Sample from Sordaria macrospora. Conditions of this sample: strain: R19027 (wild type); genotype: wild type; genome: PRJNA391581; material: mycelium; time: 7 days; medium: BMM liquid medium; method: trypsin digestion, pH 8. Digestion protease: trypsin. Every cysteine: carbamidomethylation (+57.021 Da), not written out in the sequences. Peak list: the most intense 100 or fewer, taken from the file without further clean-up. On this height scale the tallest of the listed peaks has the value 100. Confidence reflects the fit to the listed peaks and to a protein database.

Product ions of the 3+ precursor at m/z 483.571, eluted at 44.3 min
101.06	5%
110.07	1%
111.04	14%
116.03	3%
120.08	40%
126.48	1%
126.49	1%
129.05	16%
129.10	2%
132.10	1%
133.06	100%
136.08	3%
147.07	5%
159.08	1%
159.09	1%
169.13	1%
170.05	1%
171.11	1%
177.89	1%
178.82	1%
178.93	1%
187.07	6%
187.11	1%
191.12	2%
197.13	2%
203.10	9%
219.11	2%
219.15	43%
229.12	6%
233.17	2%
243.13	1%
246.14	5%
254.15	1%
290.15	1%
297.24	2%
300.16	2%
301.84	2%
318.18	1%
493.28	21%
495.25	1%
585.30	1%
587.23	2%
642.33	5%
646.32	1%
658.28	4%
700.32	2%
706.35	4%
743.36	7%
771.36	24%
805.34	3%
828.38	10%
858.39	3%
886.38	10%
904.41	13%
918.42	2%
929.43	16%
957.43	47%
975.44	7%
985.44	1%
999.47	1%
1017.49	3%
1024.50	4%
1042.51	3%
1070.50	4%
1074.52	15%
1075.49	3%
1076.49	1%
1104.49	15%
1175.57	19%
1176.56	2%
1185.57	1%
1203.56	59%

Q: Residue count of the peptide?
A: 13 residues in total.

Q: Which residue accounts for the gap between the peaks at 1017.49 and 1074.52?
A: Gap: 57.03 | Match: glycine (G) | Residue mass: 57.02

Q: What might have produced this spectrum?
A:
1) VFADGREELGEIN [99%]

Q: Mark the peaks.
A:
ion	m/z
y1-NH3	116.03
imm F	120.08
y1	133.06
int AD-CO	159.08
int LG	171.11
int AD	187.07
int FA-CO	191.12
int FA	219.11
a2	219.15
y2-NH3	229.12
int EL	243.13
y2	246.14
int ELG	300.16
b3	318.18
b6	646.32
b8	904.41
b9-H2O	999.47
b9	1017.49
b10	1074.52
a11	1175.57
b11	1203.56

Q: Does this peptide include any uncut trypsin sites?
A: 1, namely after R6.

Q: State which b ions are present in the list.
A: b3, b6, b8, b9, b10 and b11.

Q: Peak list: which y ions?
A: y1 and y2.

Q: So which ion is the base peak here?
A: At m/z 133.06: y1, corresponding to the last residue (N), charge 1+.